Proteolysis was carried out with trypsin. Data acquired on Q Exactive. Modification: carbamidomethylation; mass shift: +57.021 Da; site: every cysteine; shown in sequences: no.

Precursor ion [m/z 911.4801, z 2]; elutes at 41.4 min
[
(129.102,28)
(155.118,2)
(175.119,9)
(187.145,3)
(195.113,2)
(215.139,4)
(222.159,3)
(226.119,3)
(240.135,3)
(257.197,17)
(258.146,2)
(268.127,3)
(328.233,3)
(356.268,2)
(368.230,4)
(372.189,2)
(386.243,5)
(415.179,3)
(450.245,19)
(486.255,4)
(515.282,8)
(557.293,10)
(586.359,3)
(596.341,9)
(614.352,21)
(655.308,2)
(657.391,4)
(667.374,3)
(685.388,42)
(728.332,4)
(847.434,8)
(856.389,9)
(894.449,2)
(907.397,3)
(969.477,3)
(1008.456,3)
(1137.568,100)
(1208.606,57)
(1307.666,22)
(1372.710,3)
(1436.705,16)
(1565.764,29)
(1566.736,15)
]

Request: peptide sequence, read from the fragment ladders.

The precursor sits at m/z 911.4801 with charge 2+, so the neutral mass is 1820.946 Da.

y series read C-terminus first; origin at water plus a proton (19.018):
y1 175.119: +156.101 = R
y3 450.245: +275.126 = a gap that fits F + Q, or K + M(+15.99) (order open)
y5 728.332: +278.087 = a gap that fits D + Y, or M + M(+15.99) (order open)
y6 856.389: +128.057 = Q
y7 969.477: +113.088 = L/I
y9 1137.568: +168.091 = a gap that fits A + P (order open)
y10 1208.606: +71.038 = A
y11 1307.666: +99.060 = V
y12 1436.705: +129.039 = E
y13 1565.764: +129.059 = E
Subtracting the last y ion from MH+: 256.19 = tentatively K + K

The b series is read from the N-terminus and starts from a proton (1.007):
b2 257.197: +256.190 = tentatively K + K
b3 386.243: +129.046 = E
b4 515.282: +129.039 = E
b5 614.352: +99.070 = V
b6 685.388: +71.036 = A
b(n) 1372.710: +687.322 = a stretch of undetermined residues
From the end of the b ladder to the whole peptide (MH+, less water): 431.23 = a stretch of undetermined residues

Together the steps give [gap 256.190]EEVA[gap 168.091]LQ[gap 278.087][gap 275.126]R, with each open stretch written as its mass. Leu and Ile weigh the same, so both are written L.

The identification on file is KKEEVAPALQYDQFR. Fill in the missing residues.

The gap of 256.190 is KK, calculated 256.190.
The gap of 168.091 is PA, calculated 168.090.
The gap of 278.087 is YD, calculated 278.090.
The gap of 275.126 is QF, calculated 275.127.
Peptide mass: 1820.942 Da (calculated).

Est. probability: 0.99
Fragment matches:
ion	m/z
y9	1137.568
y10	1208.606
b6	685.388
y13	1565.764
y11	1307.666
b5	614.352
y3	450.245
b2	257.197
y12	1436.705
b5-H2O	596.341
y1	175.119
y6	856.389
y14^2	847.434
b4	515.282
b3	386.243
a6	657.391
internal KEEV	486.255
b3-H2O	368.230
y5	728.332
internal APA	240.135
b6-H2O	667.374
a5	586.359
b12	1372.710
y7	969.477
internal KE	258.146